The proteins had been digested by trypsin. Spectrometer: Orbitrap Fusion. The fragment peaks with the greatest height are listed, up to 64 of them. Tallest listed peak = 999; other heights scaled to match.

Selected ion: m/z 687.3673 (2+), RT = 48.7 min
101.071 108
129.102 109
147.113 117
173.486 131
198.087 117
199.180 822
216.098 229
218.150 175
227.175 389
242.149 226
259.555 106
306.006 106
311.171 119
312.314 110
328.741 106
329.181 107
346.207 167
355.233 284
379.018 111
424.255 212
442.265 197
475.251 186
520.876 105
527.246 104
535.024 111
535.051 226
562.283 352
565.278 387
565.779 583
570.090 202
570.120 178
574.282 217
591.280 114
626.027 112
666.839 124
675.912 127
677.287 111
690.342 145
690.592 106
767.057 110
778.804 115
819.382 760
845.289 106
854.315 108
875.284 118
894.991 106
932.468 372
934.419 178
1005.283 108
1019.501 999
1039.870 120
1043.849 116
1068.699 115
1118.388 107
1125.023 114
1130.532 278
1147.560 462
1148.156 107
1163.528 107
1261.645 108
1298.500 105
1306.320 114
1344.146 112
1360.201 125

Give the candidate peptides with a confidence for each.
1) ILQSIEQSEQAK (0.99)

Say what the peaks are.
immonium Q at 101.071, y(1)-H2O at 129.102, y(1) at 147.113, int. QS-H2O at 198.087, a(2) at 199.180, int. QS at 216.098, y(2) at 218.150, b(2) at 227.175, int. LQ at 242.149, y(3)-NH3 at 329.181, y(3) at 346.207, b(3) at 355.233, b(4)-H2O at 424.255, b(4) at 442.265, y(4) at 475.251, y(5) at 562.283, y(10)-H2O 2+ at 565.278, y(10) 2+ at 574.282, y(6) at 690.342, y(7) at 819.382, y(8) at 932.468, y(9) at 1019.501, y(10)-NH3 at 1130.532, y(10) at 1147.560

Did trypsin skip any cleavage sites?
The peptide contains none.